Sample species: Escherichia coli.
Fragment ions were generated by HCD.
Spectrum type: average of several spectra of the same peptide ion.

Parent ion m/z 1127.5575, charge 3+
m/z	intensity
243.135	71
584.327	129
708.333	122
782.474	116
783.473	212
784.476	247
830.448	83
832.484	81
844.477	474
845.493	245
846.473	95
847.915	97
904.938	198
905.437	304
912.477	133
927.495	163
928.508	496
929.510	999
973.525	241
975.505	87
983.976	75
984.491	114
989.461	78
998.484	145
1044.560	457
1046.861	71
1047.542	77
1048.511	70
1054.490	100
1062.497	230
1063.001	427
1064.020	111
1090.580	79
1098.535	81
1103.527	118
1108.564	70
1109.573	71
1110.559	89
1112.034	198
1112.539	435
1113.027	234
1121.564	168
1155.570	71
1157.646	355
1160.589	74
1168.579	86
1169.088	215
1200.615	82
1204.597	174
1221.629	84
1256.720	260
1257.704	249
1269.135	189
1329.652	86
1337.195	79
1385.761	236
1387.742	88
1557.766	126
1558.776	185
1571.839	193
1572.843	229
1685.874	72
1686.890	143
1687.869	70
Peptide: LEVNHDHLLEELDHN(+0.98)WEVLAEPIQTVMR (very high)
PTMs: deamidation on N15
Calculated monoisotopic mass: 3379.6507 Da
Backbone bonds with an ion: 14 of 27
Residues the ladder does not order: L1-E2, V3-D6, H7-L9, L12-D13, P22-R28
Peaks accounted for:
243.135	71	b2
584.327	129	unassigned
708.333	122	b6
782.474	116	unassigned
783.473	212	unassigned
784.476	247	unassigned
830.448	83	unassigned
832.484	81	unassigned
844.477	474	y7
845.493	245	y7 iso1
846.473	95	unassigned
847.915	97	b14++
904.938	198	unassigned
905.437	304	b15++
912.477	133	y15++
927.495	163	unassigned
928.508	496	unassigned
929.510	999	unassigned
973.525	241	y8
975.505	87	unassigned
983.976	75	unassigned
984.491	114	unassigned
989.461	78	b16-H2O++
998.484	145	b16++
1044.560	457	y9
1046.861	71	y26+++
1047.542	77	unassigned
1048.511	70	unassigned
1054.490	100	b17-NH3++
1062.497	230	unassigned
1063.001	427	b17++
1064.020	111	unassigned
1090.580	79	unassigned
1098.535	81	unassigned
1103.527	118	b18-H2O++
1108.564	70	unassigned
1109.573	71	unassigned
1110.559	89	unassigned
1112.034	198	unassigned
1112.539	435	b18++
1113.027	234	b18++ iso1
1121.564	168	prec-H2O+++
1155.570	71	y19++
1157.646	355	y10
1160.589	74	b19-NH3++
1168.579	86	unassigned
1169.088	215	b19++
1200.615	82	b10
1204.597	174	b20++
1221.629	84	unassigned
1256.720	260	y11
1257.704	249	y11 iso1
1269.135	189	b21++
1329.652	86	b11
1337.195	79	y22++
1385.761	236	y12
1387.742	88	unassigned
1557.766	126	b13
1558.776	185	b13 iso1
1571.839	193	y13
1572.843	229	y13 iso1
1685.874	72	unassigned
1686.890	143	y14
1687.869	70	y14 iso1